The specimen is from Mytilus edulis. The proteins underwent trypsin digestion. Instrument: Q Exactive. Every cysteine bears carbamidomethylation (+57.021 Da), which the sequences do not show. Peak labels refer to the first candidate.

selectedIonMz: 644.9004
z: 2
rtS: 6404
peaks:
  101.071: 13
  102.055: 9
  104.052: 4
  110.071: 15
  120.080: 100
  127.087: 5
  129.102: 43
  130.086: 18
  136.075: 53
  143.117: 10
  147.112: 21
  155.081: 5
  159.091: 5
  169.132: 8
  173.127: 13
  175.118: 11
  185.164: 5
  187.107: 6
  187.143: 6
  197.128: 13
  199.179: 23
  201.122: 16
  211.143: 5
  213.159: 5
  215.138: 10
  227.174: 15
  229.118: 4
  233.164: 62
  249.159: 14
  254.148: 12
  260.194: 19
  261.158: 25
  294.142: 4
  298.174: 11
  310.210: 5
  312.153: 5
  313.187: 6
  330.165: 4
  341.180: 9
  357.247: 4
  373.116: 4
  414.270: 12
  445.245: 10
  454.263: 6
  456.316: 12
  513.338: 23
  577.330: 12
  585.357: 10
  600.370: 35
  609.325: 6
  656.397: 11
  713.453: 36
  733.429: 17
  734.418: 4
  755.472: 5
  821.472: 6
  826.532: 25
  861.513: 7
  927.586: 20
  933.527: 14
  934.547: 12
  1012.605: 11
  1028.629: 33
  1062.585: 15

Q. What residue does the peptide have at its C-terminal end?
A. Lysine, written K.

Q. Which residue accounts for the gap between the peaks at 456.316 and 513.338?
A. A residue mass of 57.021, that of glycine (G), matches the observed gap of 57.022.

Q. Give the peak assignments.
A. 120.080 (F immonium), 233.164 (a2), 129.102 (y1-H2O), 713.453 (y7), 600.370 (y6), 1028.629 (y10), 261.158 (b2), 826.532 (y8), 513.338 (y5), 199.179 (int LL-CO), 147.112 (y1), 927.586 (y9), 260.194 (y2), 130.086 (y1-NH3), 201.122 (int LS), 227.174 (int LL), 197.128 (int PV), 173.127 (int LS-CO), 254.148 (int GPV), 456.316 (y4), 215.138 (int LT), 445.245 (b4-H2O), 341.180 (int SGPV), 169.132 (int PV-CO), 187.143 (int LT-CO), 155.081 (int GP), 185.164 (int VI-CO), 213.159 (int VI), 310.210 (int PVI), 127.087 (int GP-CO)

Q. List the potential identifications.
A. {"FLTTLLSGPVIK": "99%"}

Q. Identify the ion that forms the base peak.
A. Assignment for m/z 120.080: F immonium, i.e. the immonium ion of phenylalanine.

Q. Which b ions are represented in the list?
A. b2.

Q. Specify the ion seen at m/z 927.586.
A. Peak m/z 927.586 -> y9: the last 9 residues (TLLSGPVIK), charge 1+.